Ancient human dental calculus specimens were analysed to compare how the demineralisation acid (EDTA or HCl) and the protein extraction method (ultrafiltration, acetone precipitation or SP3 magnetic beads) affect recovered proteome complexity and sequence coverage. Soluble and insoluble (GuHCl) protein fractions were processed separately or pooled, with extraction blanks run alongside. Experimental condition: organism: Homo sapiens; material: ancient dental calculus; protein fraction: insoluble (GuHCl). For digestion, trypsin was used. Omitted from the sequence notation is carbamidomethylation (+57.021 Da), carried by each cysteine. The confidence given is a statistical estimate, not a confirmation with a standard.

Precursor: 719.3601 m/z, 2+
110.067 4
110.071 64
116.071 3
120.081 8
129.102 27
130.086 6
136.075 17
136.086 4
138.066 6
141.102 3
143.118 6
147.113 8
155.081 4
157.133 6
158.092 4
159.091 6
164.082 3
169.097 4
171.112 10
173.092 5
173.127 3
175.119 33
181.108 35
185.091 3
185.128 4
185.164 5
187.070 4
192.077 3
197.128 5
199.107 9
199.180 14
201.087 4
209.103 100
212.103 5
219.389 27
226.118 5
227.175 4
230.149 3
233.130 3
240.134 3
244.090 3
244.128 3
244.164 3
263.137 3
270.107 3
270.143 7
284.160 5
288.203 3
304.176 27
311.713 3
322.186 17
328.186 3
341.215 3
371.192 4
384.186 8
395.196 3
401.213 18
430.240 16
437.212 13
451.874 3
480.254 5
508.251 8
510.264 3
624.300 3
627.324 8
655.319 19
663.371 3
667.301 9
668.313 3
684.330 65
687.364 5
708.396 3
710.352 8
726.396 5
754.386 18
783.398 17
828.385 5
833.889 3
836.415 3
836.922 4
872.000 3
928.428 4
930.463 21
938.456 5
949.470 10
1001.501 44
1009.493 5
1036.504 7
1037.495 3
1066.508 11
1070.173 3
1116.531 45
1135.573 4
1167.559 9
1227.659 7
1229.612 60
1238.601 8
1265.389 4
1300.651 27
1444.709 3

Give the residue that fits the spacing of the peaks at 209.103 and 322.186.
The gap amounts to 113.083; the matching residue is leucine or isoleucine (L/I) at residue mass 113.084.

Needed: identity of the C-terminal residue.
Arginine, symbol R.

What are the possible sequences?
HAIN[+0.9840]AFVPGEPER
Assignment confidence: very strong, 99%

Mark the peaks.
175.119	y1
401.213	y3
684.330	y6
783.398	y7
930.463	y8
1001.501	y9
1116.531	y10
1229.612	y11
1300.651	y12
209.103	b2
322.186	b3
437.212	b4
508.251	b5
655.319	b6
754.386	b7
1037.495	b10
158.092	y1-NH3
384.186	y3-NH3
667.301	y6-NH3
304.176	b3-H2O
181.108	a2
480.254	a5
627.324	a6
726.396	a7
710.352	parent-H2O 2+
155.081	internal-PG
157.133	internal-AI-CO
185.128	internal-AI
187.070	internal-N[+0.9840]A
197.128	internal-VP
371.192	internal-AIN[+0.9840]A
110.071	imm. H
120.081	imm. F